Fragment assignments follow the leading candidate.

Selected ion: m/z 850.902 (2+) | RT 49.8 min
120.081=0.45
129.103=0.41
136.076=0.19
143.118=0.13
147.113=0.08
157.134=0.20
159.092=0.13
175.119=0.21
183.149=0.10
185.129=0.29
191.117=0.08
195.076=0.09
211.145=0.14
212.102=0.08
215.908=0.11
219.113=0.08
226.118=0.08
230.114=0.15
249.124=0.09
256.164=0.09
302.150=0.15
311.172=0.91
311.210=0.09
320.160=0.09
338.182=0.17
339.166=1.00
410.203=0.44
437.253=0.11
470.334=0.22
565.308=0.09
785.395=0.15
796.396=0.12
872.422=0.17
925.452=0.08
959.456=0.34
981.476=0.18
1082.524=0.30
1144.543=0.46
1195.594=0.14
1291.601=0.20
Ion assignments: {"y1 +R": 175.119, "y2 +Y": 338.182, "y3 +V": 437.253, "y4 +Q": 565.308, "y6 +GY": 785.395, "y7 +S": 872.422, "y8 +S": 959.456, "y10 +GQ": 1144.543, "y11 +F": 1291.601, "b4": 339.166, "b5 +A": 410.203, "a3": 212.102, "a4": 311.172, "int. AF-CO": 191.117, "int. AF": 219.113, "immonium F": 120.081, "immonium Y": 136.076}
Putative peptide: (pyro)-QGAVAFGQSSGYQVYR
P(correct): 99%
Other contenders: nothing close
Bonds covered: 10 of 15
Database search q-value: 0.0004
Residues the ladder does not order: Q1-V4, G7-Q8, G11-Y12

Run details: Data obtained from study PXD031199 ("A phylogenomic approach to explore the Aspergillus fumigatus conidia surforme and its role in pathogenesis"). Experimental condition: material: conidial surface peptides (trypsin shaving); medium: potato dextrose agar. Proteolysis: trypsin. MS/MS acquired on Q Exactive HF.